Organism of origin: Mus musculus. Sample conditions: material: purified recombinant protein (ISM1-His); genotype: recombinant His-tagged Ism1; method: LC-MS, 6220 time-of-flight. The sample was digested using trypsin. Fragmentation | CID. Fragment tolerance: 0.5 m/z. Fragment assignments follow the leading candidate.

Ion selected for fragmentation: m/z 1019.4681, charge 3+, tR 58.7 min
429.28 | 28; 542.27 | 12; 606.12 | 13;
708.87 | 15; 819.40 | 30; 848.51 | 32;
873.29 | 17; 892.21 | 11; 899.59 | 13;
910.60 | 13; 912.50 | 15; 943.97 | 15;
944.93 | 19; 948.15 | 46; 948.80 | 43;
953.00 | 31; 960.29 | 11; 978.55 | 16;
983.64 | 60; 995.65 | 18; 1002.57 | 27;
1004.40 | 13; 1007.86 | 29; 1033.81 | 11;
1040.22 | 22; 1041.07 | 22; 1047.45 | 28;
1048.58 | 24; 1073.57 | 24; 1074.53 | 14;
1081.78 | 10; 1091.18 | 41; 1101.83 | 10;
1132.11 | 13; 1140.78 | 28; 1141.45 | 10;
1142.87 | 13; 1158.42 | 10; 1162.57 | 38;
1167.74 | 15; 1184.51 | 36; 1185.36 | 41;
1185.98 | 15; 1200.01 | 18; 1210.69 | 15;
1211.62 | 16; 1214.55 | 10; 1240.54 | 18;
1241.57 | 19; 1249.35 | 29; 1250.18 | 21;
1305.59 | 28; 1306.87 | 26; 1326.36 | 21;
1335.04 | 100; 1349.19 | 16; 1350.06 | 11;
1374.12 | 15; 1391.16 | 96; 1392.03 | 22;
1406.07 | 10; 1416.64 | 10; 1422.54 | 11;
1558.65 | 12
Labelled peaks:
1047.45,y9+
1210.69,y10+
1558.65,y12+
848.51,y13++
912.50,y14++
948.15,y15++
983.64,y16++
1040.22,y17++
1141.45,y19++
1184.51,y20++
1249.35,y21++
1305.59,y22++
1349.19,y23++
1406.07,y24++
978.55,b9+
1162.57,b11+
1033.81,b18++
1335.04,b23++
1391.16,b24++
542.27,b5-H2O+
960.29,b9-H2O+
Best match: [+27.9949]-SMLSLESTTLAAQHC[+71.0371]C[+71.0371]YGDNMQLITR (weak)